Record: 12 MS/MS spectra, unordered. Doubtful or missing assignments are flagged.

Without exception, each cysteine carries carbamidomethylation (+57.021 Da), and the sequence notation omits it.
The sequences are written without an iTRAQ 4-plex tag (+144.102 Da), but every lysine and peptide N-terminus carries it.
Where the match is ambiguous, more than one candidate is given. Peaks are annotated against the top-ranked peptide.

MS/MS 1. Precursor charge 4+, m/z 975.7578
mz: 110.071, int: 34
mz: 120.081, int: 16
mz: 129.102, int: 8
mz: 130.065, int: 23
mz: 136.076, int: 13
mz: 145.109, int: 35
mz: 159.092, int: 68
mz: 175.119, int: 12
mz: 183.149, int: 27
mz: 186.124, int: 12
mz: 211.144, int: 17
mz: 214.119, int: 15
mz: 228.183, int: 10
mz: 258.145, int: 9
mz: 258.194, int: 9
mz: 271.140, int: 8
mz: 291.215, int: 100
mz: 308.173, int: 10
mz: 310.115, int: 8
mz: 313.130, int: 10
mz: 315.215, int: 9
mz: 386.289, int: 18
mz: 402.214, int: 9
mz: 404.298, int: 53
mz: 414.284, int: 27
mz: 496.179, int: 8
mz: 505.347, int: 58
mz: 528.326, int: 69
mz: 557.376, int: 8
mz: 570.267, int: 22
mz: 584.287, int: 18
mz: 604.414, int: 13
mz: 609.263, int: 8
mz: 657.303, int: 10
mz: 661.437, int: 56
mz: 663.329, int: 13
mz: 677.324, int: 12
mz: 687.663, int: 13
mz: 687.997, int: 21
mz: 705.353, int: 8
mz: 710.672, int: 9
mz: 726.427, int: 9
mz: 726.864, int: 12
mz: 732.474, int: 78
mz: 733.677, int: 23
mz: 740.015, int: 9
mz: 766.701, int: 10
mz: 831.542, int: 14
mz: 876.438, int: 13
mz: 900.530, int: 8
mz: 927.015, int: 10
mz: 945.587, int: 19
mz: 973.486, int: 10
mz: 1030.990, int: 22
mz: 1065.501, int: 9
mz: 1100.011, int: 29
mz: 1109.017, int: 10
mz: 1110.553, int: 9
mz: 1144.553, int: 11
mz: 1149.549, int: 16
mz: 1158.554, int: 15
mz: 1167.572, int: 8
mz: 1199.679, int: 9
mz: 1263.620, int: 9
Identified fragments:
291.215: y1
404.298: y2
505.347: y3
604.414: y4
661.437: y5
732.474: y6
831.542: y7
945.587: y8
258.194: b1
315.215: b2
414.284: b3
528.326: b4
726.427: b6
973.486: b8
1110.553: b9
1167.572: b10
584.287: b10++
677.324: b11++
726.864: b12++
876.438: b15++
1030.990: b18++
687.663: b18+++
1065.501: b19++
710.672: b19+++
1109.017: b20++
1158.554: b21++
1263.620: b23++
1100.011: b20-H2O++
386.289: a3
183.149: internal PI-CO
186.124: internal VN-CO
211.144: internal PI
214.119: internal VN
258.145: internal GVT
271.140: internal GVN
310.115: internal HGD
110.071: Imm-H
159.092: Imm-W
145.109: tag ion
687.997: b18+++ isotope
Proposed sequence: LGVNPTSCHGWVLGEHGDS(-18.01)SVPIWSGVNVAGVTLK (moderate, 75%); else LGVNPTSCHGWVLGEHGDSS(-18.01)VPIWSGVNVAGVTLK (very low, 10%); else LGVNPTSCHGWVLGEHGD(-18.01)SSVPIWSGVNVAGVTLK (very low, 5%)
Too few site-determining ions to place the modification firmly.
Protein match: L-lactate dehydrogenase C chain (Ldhc, P00342)

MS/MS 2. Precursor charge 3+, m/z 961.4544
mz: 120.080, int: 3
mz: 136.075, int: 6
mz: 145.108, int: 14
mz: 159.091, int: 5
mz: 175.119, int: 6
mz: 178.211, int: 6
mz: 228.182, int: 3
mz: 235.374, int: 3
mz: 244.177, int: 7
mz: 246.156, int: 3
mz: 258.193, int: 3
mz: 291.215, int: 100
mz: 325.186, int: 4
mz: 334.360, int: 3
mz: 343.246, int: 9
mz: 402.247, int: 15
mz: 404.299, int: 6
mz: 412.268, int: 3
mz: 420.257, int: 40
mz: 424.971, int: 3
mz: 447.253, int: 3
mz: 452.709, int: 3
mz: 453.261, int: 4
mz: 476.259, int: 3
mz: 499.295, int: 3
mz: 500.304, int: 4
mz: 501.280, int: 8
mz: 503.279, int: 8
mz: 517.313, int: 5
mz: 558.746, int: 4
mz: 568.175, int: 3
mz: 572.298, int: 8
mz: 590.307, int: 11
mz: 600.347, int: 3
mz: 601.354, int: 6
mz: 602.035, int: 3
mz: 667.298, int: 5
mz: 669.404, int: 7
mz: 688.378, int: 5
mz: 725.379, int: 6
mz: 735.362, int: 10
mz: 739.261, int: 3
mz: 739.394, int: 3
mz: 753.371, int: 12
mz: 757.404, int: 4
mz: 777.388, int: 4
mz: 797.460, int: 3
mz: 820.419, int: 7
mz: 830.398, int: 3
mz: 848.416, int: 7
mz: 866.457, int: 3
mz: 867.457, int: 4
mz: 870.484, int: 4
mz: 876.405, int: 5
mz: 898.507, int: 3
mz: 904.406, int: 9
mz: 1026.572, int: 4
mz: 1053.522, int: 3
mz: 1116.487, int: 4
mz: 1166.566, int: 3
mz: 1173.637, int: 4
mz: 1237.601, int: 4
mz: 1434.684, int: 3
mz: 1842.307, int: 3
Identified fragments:
175.119: y1
246.156: y2
669.404: y6
797.460: y7
898.507: y8
1026.572: y9
1173.637: y10
904.406: b6
452.709: b6++
1116.487: b8
558.746: b8++
876.405: a6
120.080: Imm-F
136.075: Imm-Y
159.091: Imm-W
145.108: tag ion
Proposed sequence: ERECGQPDEWNYFQTQPVQVAR at M+1 (high, 90%)
PTMs: only the fixed ones; Elemental formula: C122[13C]3H185N36[15N]O40S; Monoisotopic mass: 2880.3371 Da; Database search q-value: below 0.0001; Protein match: Claudin-23 (Cldn23, Q9D7D7); Residues the ladder does not order: E1-Q6, P7-D8, E9-Y12, P17-V20

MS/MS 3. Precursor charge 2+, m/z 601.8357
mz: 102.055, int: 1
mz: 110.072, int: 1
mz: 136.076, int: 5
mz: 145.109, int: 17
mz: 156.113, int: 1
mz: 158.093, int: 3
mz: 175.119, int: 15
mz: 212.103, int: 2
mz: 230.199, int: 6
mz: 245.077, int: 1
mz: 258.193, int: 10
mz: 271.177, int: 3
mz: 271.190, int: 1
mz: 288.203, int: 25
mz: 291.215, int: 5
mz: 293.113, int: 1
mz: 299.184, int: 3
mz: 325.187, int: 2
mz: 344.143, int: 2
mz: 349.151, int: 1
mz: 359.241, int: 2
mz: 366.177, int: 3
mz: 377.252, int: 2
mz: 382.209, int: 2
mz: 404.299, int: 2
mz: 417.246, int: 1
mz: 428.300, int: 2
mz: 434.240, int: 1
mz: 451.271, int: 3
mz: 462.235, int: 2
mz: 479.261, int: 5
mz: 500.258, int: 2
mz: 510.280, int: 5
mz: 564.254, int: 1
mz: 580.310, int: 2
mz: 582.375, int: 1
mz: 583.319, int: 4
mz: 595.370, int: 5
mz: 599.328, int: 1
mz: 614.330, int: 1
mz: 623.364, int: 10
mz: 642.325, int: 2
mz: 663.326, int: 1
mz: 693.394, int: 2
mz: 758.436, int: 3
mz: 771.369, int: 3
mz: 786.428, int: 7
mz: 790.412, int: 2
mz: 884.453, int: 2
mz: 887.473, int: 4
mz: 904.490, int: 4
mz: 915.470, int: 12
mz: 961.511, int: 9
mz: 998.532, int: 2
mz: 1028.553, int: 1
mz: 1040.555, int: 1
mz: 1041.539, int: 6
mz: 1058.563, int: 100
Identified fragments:
175.119: y1
288.203: y2
417.246: y3
580.310: y4
693.394: y5
904.490: y7
961.511: y8
299.184: b2
510.280: b4
623.364: b5
786.428: b6
915.470: b7
1028.553: b8
158.093: y1-NH3
271.177: y2-NH3
790.412: y6-NH3
271.190: a2
595.370: a5
758.436: a6
887.473: a7
325.187: internal PNI
382.209: internal GPNI
102.055: Imm-E
136.076: Imm-Y
145.109: tag ion
Proposed sequence: PGPNIYELR (very high, 99%)
PTMs: only the fixed ones; Elemental formula: C52[13C]3H87N14[15N]O15; Monoisotopic mass: 1201.6577 Da; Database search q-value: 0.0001; Residues the ladder does not order: P3-N4

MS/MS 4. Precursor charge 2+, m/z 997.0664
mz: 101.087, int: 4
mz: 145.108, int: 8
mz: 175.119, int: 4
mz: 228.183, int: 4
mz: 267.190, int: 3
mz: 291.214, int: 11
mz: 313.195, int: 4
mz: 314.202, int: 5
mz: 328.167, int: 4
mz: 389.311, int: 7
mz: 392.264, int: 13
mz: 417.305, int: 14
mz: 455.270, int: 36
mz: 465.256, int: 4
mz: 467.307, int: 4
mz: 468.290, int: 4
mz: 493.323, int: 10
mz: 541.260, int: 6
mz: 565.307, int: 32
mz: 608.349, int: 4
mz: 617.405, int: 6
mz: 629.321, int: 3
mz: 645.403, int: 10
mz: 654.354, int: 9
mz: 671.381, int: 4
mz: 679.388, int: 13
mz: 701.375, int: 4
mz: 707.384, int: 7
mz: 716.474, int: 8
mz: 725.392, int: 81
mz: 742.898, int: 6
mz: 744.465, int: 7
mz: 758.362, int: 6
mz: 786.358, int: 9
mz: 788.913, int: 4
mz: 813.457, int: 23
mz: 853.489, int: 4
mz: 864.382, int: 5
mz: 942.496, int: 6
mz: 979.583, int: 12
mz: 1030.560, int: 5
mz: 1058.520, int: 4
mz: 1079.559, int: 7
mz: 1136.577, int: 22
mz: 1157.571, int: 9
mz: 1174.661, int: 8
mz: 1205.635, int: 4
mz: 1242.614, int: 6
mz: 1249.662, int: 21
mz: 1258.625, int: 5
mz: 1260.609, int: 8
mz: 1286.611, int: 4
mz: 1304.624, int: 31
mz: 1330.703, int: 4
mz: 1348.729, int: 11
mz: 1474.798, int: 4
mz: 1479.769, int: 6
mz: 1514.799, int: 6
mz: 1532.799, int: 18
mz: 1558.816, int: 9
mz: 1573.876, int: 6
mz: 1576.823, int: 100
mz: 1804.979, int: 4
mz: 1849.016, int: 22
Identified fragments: no assignments
Proposed sequence: unidentified

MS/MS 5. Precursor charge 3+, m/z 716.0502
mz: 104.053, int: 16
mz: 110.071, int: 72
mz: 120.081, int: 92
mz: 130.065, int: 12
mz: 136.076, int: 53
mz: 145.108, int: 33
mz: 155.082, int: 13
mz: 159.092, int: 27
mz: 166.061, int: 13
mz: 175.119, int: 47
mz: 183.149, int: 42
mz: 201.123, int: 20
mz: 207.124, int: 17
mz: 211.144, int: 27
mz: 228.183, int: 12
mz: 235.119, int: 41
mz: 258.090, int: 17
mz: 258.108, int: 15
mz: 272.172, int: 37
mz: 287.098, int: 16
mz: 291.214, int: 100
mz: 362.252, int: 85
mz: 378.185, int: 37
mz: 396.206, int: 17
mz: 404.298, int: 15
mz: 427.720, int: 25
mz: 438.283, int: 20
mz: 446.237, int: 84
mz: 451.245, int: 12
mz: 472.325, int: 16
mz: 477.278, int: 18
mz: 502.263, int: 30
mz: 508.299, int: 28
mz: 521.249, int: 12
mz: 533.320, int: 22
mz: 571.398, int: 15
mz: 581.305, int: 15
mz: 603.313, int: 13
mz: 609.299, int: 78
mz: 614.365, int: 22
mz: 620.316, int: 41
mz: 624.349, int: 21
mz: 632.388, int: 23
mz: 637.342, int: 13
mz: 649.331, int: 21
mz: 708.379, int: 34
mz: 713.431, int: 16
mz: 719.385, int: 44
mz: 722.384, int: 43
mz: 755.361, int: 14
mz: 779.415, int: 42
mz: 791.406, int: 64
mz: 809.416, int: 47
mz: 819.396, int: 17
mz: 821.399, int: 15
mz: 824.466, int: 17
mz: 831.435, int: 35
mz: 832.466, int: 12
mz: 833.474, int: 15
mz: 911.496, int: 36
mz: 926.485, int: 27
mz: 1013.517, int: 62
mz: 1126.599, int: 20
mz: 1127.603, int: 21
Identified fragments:
175.119: y1
272.172: y2
508.299: y4
637.342: y5
708.379: y6
779.415: y7
926.485: y8
1013.517: y9
1126.599: y10
446.237: b3
609.299: b4
722.384: b5
809.416: b6
620.316: y5-NH3
791.406: b6-H2O
581.305: a4
183.149: internal PL-CO
201.123: internal IS
211.144: internal PL
110.071: Imm-H
120.081: Imm-F
136.076: Imm-Y
145.108: tag ion
1127.603: y10 isotope
Proposed sequence: VSDYISPLLSFAAEHVPR at M+1 (very high, 99%)
PTMs: only the fixed ones; Elemental formula: C96[13C]3H153N24[15N]O28; Monoisotopic mass: 2144.1388 Da; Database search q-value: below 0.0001; Residues the ladder does not order: V1-D3, P7-L8, H15-V16

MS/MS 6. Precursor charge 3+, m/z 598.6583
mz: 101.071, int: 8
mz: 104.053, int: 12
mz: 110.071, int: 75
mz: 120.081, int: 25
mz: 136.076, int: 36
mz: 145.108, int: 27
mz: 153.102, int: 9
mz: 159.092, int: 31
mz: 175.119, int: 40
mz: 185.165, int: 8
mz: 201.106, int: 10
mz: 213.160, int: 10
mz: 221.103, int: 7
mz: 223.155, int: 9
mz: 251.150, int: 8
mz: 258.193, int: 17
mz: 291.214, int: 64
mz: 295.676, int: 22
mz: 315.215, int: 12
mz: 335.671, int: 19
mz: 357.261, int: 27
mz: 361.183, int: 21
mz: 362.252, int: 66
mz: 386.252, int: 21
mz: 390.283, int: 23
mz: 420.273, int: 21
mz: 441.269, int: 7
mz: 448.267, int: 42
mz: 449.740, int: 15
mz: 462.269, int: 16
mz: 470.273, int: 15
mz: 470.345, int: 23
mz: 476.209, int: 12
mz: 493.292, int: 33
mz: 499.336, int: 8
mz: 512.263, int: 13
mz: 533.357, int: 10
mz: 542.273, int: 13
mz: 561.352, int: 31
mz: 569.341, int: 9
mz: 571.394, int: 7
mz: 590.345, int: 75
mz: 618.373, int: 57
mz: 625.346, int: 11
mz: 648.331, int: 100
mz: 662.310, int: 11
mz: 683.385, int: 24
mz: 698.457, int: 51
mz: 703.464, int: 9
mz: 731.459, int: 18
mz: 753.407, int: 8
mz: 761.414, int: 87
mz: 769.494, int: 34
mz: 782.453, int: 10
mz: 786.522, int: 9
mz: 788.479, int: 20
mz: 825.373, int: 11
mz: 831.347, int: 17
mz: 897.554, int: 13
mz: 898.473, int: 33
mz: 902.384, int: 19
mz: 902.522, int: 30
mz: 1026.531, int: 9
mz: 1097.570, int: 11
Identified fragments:
291.214: y1
362.252: y2
493.292: y3
590.345: y4
295.676: y4++
761.414: y6
448.267: b3
561.352: b4
618.373: b5
731.459: b6
788.479: b7
902.522: b8
420.273: a3
533.357: a4
703.464: a6
104.053: Imm-M
120.081: Imm-F
145.108: tag ion
Proposed sequence: VGFIGLGNMGNPMAK (very high, 99%)
PTMs: only the fixed ones; Elemental formula: C74[13C]6H132N20[15N]2O20S2; Monoisotopic mass: 1792.9572 Da; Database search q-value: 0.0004; Protein match: 3-hydroxyisobutyrate dehydrogenase, mitochondrial (Hibadh, Q99L13); Residues the ladder does not order: V1-F3, G10-N11

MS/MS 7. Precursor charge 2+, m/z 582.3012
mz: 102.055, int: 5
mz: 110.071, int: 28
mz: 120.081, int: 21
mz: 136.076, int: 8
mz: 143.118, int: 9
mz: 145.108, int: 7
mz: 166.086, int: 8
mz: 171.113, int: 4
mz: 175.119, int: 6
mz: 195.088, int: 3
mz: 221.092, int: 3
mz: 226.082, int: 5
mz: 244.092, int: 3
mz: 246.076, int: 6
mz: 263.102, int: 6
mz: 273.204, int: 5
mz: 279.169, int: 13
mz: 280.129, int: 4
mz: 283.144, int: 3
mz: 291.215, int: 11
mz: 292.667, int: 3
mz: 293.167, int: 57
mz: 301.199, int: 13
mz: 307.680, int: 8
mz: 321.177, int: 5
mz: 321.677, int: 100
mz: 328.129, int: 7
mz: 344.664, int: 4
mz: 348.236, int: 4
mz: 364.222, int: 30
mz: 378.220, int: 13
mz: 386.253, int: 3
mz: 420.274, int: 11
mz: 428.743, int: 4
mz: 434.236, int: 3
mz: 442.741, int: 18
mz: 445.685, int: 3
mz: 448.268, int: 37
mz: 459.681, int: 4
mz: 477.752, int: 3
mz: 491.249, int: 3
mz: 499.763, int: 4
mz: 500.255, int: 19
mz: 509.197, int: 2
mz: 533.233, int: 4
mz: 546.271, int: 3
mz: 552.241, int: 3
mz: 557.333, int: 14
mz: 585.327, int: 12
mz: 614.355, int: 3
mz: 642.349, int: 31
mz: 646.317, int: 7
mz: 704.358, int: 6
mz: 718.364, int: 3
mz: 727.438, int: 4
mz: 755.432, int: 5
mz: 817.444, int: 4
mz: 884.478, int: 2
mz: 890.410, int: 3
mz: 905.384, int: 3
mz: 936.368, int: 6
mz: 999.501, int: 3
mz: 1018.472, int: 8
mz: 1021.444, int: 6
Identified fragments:
166.086: y1
280.129: y2
301.199: b2
448.268: b3
585.327: b4
293.167: b4++
642.349: b5
321.677: b5++
755.432: b6
378.220: b6++
884.478: b7
442.741: b7++
499.763: b8++
263.102: y2-NH3
491.249: b8-NH3++
273.204: a2
420.274: a3
557.333: a4
614.355: a5
727.438: a6
143.118: internal GI-CO
171.113: internal GI
195.088: internal HG
226.082: internal EN-H2O
244.092: internal EN
102.055: Imm-E
110.071: Imm-H
120.081: Imm-F
145.108: tag ion
Proposed sequence: GVFHGIENF (very high, 99%)
PTMs: only the fixed ones; Elemental formula: C52[13C]3H78N13[15N]O14; Monoisotopic mass: 1162.5893 Da; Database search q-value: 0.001; Protein match: Glutamate dehydrogenase 1, mitochondrial (Glud1, P26443); Residues the ladder does not order: G1-V2

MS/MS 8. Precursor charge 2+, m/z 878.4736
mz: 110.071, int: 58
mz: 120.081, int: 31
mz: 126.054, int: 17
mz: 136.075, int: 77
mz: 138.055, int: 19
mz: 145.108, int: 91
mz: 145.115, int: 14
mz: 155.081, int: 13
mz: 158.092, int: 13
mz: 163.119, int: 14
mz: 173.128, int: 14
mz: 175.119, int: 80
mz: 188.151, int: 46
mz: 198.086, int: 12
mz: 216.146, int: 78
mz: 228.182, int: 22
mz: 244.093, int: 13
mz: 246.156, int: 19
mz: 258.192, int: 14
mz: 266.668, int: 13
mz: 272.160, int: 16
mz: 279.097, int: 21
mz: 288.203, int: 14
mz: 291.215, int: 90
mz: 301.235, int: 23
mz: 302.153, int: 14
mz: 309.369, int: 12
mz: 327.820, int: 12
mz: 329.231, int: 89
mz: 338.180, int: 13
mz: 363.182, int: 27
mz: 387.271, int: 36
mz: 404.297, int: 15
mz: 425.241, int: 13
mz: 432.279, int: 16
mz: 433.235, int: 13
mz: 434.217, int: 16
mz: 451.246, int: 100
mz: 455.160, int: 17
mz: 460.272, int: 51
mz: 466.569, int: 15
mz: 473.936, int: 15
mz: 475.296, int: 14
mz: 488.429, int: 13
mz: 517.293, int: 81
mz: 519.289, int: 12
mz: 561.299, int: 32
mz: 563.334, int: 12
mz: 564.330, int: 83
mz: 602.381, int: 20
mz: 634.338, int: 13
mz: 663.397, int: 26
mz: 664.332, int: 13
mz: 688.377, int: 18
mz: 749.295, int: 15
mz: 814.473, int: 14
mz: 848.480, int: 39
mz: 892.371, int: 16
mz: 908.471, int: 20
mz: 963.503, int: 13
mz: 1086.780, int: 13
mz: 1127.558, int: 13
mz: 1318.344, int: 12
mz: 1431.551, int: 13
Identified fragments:
291.215: y1
451.246: y2
564.330: y3
663.397: y4
848.480: y6
963.503: y7
216.146: b1
329.231: b2
460.272: b3
517.293: b4
908.471: b7
433.235: y2-H2O
434.217: y2-NH3
188.151: a1
301.235: a2
432.279: a3
279.097: internal YN(+0.98)
302.153: internal LMG
136.075: Imm-Y
145.108: tag ion
Proposed sequence: ALMGLYN(+0.98)GQVLCK (high, 90%)
PTMs: deamidation on N7; Elemental formula: C72[13C]6H130N18[15N]2O21S2; Monoisotopic mass: 1754.9303 Da; Protein match: Trifunctional enzyme subunit alpha, mitochondrial (Hadha, Q8BMS1); Residues the ladder does not order: L5-Y6, G8-Q9

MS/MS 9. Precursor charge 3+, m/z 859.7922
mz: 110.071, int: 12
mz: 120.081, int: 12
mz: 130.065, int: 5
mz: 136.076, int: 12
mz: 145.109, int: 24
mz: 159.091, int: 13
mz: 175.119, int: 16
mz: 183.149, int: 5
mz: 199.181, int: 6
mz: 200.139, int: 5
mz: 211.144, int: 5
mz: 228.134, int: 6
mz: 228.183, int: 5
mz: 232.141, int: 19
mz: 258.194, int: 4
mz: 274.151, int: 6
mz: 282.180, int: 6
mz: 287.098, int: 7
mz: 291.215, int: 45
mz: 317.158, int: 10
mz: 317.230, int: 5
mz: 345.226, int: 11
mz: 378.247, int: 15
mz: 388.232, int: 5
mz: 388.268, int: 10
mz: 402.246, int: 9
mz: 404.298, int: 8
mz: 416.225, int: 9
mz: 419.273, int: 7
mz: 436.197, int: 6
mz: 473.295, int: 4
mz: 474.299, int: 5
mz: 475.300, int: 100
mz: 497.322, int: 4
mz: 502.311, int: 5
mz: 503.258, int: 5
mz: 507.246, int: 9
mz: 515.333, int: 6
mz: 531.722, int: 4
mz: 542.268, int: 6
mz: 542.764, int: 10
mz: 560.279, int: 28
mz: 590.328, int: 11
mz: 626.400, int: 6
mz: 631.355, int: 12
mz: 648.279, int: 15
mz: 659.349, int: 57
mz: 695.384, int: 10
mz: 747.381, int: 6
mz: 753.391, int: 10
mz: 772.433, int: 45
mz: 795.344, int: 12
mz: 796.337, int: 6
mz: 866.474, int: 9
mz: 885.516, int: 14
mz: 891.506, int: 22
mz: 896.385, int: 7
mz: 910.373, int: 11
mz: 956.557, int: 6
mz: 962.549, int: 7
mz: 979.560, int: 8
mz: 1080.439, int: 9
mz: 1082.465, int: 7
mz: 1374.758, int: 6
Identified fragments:
291.215: y1
378.247: y2
475.300: y3
590.328: y4
753.391: y5
866.474: y6
979.560: y7
317.158: b2
416.225: b3
503.258: b4
560.279: b5
659.349: b6
772.433: b7
885.516: b8
956.557: b9
542.268: b5-H2O
388.232: a3
631.355: a6
200.139: internal NI-CO
228.134: internal NI
287.098: internal N(+0.98)GN
136.076: Imm-Y
145.109: tag ion
Proposed sequence: GDVSGVLIAGGEN(+0.98)GNIILYDPSK (moderate, 80%); else GDVSGVLIAGGENGN(+0.98)IILYDPSK (very low, 10%)
Protein match: Protein transport protein Sec31A (Sec31a, Q3UPL0)

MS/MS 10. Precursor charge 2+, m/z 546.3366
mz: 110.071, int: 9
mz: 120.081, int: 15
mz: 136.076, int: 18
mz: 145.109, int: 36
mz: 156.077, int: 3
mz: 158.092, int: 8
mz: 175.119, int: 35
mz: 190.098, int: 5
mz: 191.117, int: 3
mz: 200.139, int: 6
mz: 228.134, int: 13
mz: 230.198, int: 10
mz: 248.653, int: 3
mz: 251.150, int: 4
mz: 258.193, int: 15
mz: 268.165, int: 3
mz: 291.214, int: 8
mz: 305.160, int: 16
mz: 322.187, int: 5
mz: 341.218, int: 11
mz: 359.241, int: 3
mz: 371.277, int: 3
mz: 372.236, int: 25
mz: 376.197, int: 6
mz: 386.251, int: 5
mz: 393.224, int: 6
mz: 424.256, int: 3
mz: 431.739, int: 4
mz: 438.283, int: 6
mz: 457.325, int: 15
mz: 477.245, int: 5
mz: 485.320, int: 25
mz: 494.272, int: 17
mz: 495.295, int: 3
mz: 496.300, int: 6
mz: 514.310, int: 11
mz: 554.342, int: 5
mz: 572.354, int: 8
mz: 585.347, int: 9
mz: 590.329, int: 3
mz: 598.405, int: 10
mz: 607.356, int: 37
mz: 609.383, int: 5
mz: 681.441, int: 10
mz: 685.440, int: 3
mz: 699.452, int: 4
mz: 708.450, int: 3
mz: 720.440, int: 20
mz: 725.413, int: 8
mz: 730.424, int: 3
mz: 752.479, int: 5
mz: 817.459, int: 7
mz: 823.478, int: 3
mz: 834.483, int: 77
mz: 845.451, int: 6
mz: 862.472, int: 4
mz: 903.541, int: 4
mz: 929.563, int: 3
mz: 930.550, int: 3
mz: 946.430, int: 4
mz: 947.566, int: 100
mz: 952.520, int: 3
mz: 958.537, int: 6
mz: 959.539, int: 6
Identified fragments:
175.119: y1
322.187: y2
393.224: y3
494.272: y4
607.356: y5
720.440: y6
834.483: y7
258.193: b1
372.236: b2
485.320: b3
598.405: b4
699.452: b5
158.092: y1-NH3
305.160: y2-NH3
376.197: y3-NH3
477.245: y4-NH3
590.329: y5-NH3
817.459: y7-NH3
681.441: b5-H2O
752.479: b6-H2O
230.198: a1
457.325: a3
200.139: internal NI-CO
228.134: internal NI
341.218: internal NIL
120.081: Imm-F
145.109: tag ion
Proposed sequence: LNILTAFR (very high, 99%)
PTMs: only the fixed ones; Elemental formula: C48[13C]3H86N13[15N]O12; Monoisotopic mass: 1090.6621 Da; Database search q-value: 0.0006; Protein match: Endoplasmic reticulum resident protein 29 (Erp29, P57759); Residues the ladder does not order: none

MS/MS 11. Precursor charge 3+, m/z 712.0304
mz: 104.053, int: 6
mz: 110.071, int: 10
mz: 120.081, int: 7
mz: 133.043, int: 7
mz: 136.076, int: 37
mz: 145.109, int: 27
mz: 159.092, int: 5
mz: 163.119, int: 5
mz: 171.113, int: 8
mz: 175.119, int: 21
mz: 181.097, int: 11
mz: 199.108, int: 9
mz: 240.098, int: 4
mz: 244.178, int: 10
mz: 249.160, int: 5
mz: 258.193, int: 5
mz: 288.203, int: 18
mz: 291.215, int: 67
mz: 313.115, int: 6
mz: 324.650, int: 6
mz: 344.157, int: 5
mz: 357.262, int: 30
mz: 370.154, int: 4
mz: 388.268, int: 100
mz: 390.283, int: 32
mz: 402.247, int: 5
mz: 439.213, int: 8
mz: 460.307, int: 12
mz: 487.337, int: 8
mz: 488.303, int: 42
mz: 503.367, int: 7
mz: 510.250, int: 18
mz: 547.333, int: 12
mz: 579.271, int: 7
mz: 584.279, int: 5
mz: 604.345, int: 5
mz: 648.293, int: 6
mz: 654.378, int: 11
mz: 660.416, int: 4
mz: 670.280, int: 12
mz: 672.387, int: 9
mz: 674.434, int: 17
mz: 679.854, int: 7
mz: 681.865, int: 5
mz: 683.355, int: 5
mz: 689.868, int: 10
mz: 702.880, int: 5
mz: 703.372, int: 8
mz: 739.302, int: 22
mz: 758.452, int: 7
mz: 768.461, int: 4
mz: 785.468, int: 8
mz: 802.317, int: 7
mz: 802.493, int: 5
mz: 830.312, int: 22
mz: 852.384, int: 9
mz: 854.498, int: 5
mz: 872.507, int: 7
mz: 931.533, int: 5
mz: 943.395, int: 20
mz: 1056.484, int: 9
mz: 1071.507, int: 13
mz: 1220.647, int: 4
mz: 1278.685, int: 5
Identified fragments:
291.215: y1
388.268: y2
487.337: y3
758.452: y6
439.213: b2
510.250: b3
670.280: b4
830.312: b5
943.395: b6
1056.484: b7
802.317: a5
104.053: Imm-M
133.043: Imm-C(cam)
136.076: Imm-Y
145.109: tag ion
Proposed sequence: YMACCLLYRGDVVPK at M+1 (high, 90%)
PTMs: only the fixed ones; Elemental formula: C89[13C]6H153N23[15N]2O24S3; Monoisotopic mass: 2132.0824 Da; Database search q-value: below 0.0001; Residues the ladder does not order: Y1-M2, Y8-R9, G10-V12

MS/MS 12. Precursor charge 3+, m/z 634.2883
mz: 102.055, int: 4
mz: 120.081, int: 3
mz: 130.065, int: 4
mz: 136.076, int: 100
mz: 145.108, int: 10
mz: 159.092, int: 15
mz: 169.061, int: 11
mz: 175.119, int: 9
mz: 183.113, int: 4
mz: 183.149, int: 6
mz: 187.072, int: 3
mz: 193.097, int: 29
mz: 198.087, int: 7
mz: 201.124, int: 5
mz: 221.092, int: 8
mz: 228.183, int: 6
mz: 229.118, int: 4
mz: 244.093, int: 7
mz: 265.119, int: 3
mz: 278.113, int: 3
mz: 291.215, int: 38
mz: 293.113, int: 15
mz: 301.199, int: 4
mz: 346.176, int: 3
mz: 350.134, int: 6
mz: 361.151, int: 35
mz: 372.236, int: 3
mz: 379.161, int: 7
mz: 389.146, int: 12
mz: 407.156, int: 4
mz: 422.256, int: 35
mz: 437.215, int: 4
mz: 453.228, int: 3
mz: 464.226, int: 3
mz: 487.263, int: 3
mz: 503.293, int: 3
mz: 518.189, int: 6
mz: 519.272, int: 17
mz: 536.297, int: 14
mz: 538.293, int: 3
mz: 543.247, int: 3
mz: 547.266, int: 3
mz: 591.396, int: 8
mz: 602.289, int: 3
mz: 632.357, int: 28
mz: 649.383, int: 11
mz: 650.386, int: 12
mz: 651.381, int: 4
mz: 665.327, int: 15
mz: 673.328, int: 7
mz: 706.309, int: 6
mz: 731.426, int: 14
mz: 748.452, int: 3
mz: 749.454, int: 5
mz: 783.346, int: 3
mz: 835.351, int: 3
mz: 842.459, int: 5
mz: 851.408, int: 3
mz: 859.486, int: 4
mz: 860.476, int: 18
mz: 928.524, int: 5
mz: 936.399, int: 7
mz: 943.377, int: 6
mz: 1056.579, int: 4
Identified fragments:
175.119: y1
453.228: y3
783.346: y6
943.377: y7
372.236: b2
487.263: b3
602.289: b4
673.328: b5
120.081: Imm-F
159.092: Imm-W
145.108: tag ion
Proposed sequence: NIN(+0.98)DAWVCTNDMFR (low, 60%)

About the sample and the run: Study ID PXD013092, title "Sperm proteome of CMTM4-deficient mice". Organism of origin: Mus musculus. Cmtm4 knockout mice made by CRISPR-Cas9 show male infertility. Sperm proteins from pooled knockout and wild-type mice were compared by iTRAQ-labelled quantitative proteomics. Pooled sperm proteins reduced with DTT, alkylated with iodoacetamide, trypsin digested overnight, iTRAQ labelled; analysed on a Q Exactive. The sample: material: sperm; itraq mix: Cmtm4 knockout and wild type. The protease used was trypsin. For these measurements the instrument was Q Exactive.